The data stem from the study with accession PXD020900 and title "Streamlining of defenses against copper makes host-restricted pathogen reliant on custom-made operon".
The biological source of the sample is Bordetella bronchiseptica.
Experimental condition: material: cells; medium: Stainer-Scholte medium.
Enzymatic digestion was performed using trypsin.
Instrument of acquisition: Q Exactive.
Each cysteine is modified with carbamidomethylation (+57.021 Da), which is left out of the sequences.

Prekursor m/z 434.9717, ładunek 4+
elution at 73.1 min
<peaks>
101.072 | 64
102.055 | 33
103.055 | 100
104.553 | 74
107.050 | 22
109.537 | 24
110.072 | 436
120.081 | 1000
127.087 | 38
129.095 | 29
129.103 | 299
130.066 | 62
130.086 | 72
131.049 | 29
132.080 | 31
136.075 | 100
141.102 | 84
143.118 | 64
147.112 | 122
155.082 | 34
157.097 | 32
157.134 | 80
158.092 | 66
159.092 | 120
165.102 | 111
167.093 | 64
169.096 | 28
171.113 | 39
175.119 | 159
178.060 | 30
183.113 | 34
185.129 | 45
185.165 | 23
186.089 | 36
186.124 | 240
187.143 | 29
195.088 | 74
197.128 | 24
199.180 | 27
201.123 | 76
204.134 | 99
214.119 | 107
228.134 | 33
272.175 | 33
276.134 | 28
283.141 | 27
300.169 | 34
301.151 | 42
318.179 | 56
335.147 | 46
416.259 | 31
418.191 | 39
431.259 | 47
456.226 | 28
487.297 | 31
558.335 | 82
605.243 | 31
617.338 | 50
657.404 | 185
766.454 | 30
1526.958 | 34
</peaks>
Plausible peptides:
#1 FQGGHNAGHTLWINGK, probability 90%
PTMs: none; Molecular formula: C78H113N25O21; Theoretical neutral mass: 1735.8543 Da; Precursor error: +2.0 ppm; Bond coverage: 6 of 15; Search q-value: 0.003
Labelled peaks:
y1: 147.112
y2: 204.134
y3: 318.179
y4: 431.259
y5: 617.338
b2: 276.134
y1-H2O: 129.103
y1-NH3: 130.086
y2-H2O: 186.124
y3-NH3: 301.151
internal-QG-CO: 158.092
internal-GH-CO: 167.093
internal-QG: 186.089
internal-GH: 195.088
internal-IN: 228.134
internal-LW-CO: 272.175
internal-LW: 300.169
immonium Q: 101.072
immonium H: 110.072
immonium F: 120.081
immonium W: 159.092